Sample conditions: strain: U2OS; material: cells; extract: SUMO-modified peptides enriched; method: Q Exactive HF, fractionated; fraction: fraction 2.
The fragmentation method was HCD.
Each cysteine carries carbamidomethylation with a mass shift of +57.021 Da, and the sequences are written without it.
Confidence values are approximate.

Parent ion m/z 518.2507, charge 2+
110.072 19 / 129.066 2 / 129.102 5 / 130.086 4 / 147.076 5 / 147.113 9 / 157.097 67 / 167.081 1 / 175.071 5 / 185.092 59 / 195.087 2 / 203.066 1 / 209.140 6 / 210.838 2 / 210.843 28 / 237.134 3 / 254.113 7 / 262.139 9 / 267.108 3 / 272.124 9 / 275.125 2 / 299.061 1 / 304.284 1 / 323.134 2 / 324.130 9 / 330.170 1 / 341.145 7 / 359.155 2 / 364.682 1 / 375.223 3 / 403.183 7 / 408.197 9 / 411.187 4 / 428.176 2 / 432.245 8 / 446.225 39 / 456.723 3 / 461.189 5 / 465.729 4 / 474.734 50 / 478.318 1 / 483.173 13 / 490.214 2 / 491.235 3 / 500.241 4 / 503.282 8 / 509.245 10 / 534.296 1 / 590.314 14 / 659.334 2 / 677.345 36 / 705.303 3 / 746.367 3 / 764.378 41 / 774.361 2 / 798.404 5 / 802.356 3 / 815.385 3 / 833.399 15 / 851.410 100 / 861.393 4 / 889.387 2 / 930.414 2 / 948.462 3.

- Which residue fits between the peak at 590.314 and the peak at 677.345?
  Delta = 87.031; match: serine (S) (residue mass 87.032).

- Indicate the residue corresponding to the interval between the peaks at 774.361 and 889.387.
  A residue mass of 115.027, that of aspartate (D), matches the observed gap of 115.026.

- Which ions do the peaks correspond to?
  y1 = 147.113, y2 = 262.139, y3 = 375.223, y4 = 432.245, y5 = 503.282, y6 = 590.314, y7 = 677.345, y8 = 764.378, y9 = 851.410, y10 = 948.462, y10^2 = 474.734, b2 = 185.092, b3 = 272.124, b4 = 359.155, b9 = 774.361, b10 = 889.387, y1-18 = 129.102, y1-17 = 130.086, y7-18 = 659.334, y7-18^2 = 330.170, y8-18 = 746.367, y9-18 = 833.399, y10-18^2 = 465.729, b2-18 = 167.081, b3-18 = 254.113, b4-18 = 341.145, b5-18 = 428.176, a2 = 157.097, a10 = 861.393, p-18^2 = 509.245, int(AG) = 129.066, int(SS-28) = 147.076, int(SS) = 175.071

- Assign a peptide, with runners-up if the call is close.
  {"SPSSSSAGLDK": "99%"}